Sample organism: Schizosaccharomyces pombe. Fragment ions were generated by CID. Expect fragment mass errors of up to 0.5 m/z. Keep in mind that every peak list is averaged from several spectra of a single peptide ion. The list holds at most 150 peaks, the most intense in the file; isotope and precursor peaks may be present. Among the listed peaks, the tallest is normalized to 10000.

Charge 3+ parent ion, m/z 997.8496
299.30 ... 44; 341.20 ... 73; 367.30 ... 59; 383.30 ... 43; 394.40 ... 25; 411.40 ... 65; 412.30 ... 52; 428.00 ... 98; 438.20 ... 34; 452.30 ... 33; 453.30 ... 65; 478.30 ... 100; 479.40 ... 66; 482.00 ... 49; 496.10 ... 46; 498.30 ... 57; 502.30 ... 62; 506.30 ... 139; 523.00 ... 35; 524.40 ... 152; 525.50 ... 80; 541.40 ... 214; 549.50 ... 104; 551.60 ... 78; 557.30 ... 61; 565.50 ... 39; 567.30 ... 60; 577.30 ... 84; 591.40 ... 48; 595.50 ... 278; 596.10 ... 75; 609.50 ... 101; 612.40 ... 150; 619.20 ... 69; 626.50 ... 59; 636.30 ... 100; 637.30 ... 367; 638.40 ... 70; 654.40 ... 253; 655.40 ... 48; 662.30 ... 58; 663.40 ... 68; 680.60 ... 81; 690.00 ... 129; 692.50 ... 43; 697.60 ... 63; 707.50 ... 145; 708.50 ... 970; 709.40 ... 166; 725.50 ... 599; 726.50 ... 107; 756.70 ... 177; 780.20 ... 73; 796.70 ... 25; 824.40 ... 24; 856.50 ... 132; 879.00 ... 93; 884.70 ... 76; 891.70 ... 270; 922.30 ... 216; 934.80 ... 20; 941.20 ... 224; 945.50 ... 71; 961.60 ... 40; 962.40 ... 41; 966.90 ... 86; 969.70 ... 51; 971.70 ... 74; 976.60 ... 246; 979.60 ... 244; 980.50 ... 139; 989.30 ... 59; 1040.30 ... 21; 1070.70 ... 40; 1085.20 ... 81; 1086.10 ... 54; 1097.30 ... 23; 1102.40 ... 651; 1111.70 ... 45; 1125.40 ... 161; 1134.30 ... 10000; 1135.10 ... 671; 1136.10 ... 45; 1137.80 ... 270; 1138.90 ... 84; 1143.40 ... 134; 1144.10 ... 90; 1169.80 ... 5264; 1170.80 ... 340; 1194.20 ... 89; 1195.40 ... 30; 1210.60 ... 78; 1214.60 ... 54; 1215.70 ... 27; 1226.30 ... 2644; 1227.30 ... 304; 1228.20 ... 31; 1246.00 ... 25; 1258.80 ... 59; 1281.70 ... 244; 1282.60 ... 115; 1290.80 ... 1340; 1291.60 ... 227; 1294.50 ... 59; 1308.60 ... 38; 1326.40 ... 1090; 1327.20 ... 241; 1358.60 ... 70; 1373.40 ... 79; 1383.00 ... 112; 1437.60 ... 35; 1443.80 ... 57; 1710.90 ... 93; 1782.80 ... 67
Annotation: b5 541.40, b6-NH3 637.30, b6-NH3 iso1 638.40, b6 654.40, b6 iso1 655.40, b7-NH3 708.50, b7-NH3 iso1 709.40, b7 725.50, b7 iso1 726.50, y18++ 891.70, y28+++ 922.30, y19++ 941.20, y20++ 976.60, y23++ 1134.30, y24++ 1169.80, y25++ 1226.30, b13 1281.70, b13 iso1 1282.60, y26++ 1290.80, y27++ 1326.40
Peptide call: LNIAEIAPM(ox)AAVAPAVASAAPSEEKAPEEK
Certainty: 0.90
Other contenders: none in contention
Formula: C130H215N33O45S
Protein's organism: Schizosaccharomyces pombe
Order taken from the database: L1-N2, P8-A10, P14-K30